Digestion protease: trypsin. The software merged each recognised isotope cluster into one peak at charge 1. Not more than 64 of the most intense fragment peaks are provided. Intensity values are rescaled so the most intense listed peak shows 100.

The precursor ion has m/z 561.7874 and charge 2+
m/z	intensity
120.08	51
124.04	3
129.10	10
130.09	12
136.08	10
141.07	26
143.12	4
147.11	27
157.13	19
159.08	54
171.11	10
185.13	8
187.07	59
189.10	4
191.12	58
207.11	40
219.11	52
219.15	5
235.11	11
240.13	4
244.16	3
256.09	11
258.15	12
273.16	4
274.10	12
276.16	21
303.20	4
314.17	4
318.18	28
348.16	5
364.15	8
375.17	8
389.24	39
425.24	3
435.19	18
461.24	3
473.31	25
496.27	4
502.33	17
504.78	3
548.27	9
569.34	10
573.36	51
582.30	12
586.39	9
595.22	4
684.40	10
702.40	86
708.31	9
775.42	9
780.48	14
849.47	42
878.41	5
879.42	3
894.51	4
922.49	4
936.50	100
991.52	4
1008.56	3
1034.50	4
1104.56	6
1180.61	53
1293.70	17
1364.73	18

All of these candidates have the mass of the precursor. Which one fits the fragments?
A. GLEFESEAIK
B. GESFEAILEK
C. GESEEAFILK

Selected: B, GESFEAILEK. Count of matched b and y ions: 2 for A, 11 for B and 6 for C.

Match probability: 99%
Annotation:
y1	147.11
y2	276.16
y3	389.24
y4	502.33
y5	573.36
y6	702.40
y7	849.47
y7(2+)	425.24
y8	936.50
b2	187.07
b3	274.10
y1-H2O	129.10
y1-NH3	130.09
y2-H2O	258.15
y6-H2O	684.40
b3-H2O	256.09
a2	159.08
internal AI-CO	157.13
internal AI	185.13
internal SF-CO	207.11
internal SF	235.11
internal EAI	314.17
internal FEA	348.16
internal ESF	364.15
internal SFEA	435.19
internal FEAI	461.24
Imm-F	120.08